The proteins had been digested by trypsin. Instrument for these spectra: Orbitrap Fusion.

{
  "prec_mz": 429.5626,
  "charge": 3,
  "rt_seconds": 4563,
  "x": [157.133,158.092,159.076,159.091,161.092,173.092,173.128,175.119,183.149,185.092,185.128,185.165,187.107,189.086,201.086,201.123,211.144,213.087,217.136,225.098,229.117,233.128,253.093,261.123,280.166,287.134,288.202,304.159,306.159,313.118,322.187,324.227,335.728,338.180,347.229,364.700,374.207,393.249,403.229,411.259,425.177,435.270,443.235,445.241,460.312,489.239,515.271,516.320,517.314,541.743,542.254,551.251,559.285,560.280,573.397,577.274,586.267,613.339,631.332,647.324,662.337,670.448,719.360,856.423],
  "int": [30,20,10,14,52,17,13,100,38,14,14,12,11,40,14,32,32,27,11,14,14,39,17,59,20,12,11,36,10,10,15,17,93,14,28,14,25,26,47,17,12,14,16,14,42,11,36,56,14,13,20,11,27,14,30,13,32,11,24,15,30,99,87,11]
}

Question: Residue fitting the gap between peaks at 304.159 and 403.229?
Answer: The spacing of 99.070 matches valine (V), whose residue mass is 99.068.

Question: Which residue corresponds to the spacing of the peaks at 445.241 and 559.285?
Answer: Measured gap 114.044 versus residue mass 114.043: a match to asparagine (N).

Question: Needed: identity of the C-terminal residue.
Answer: Arginine (R)

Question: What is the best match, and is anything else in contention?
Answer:
#1 PYIANPDLVER (high)

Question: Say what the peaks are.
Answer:
m/z 158.092: y1-17
m/z 175.119: y1
m/z 233.128: a2
m/z 261.123: b2
m/z 287.134: y2-17
m/z 304.159: y2
m/z 364.700: y6^2+
m/z 374.207: b3
m/z 403.229: y3
m/z 445.241: b4
m/z 542.254: b5-17
m/z 559.285: b5

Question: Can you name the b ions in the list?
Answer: b2, b3, b4 and b5.

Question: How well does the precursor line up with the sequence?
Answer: The calculated value is m/z 429.5628, and the resulting error is -0.5 ppm.